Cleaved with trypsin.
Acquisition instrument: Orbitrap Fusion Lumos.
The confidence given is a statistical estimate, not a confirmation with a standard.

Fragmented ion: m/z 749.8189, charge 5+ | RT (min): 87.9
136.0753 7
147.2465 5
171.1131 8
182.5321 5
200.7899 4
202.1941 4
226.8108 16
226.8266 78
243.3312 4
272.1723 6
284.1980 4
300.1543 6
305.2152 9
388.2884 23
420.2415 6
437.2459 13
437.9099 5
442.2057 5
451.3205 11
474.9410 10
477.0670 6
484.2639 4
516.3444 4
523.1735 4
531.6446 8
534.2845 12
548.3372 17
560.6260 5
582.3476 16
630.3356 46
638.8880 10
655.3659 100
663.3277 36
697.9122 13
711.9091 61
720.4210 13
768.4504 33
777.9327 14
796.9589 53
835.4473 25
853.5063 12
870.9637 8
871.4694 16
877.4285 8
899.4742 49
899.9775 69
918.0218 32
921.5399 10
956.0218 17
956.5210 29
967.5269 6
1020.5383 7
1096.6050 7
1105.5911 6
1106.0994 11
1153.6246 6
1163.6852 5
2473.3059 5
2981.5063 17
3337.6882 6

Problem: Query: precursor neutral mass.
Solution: (m/z − 1.00728) × 5 = 3744.058 Da.

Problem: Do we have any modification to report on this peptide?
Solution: Yes. To be listed: a TMTpro tag on the N-terminus, a TMTpro tag on K6 and a TMTpro tag on K20.

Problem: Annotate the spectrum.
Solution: 655.3659 b6²⁺, 899.9775 y13²⁺ isotope, 711.9091 b7²⁺, 796.9589 b9²⁺, 899.4742 y13²⁺, 630.3356 y5, 663.3277 b3, 768.4504 b8²⁺, 918.0218 b11²⁺, 956.5210 y14²⁺ isotope, 835.4473 y11²⁺, 956.0218 y14²⁺, 548.3372 DK[+304.2071] internal, 582.3476 y7²⁺, 871.4694 y12²⁺ isotope, 777.9327 y10²⁺, 720.4210 y9²⁺, 853.5063 b10²⁺, 534.2845 b2, 1106.0994 y17²⁺ isotope, 638.8880 y8²⁺, 305.2152 tag ion, 877.4285 b5, 870.9637 y12²⁺, 171.1131 LG internal, 136.0753 immonium Y, 1020.5383 y15²⁺, 1105.5911 y17²⁺, 300.1543 GLE internal, 272.1723 y2, 420.2415 b1, 1153.6246 b16²⁺, 1163.6852 y7, 284.1980 ILG internal

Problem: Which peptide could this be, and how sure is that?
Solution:
  [+304.2071]-DNEVDK[+304.2071]ILGLEIGADDYITK[+304.2071]PFNPR	99%

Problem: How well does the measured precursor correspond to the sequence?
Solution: Calculated m/z: 749.8184; error: +0.7 ppm.

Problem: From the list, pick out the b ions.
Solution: b1, b2, b3, b5, b6, b7, b8, b9, b10, b11 and b16.

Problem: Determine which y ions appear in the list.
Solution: y2, y5, y7, y8, y9, y10, y11, y12, y13, y14, y15 and y17.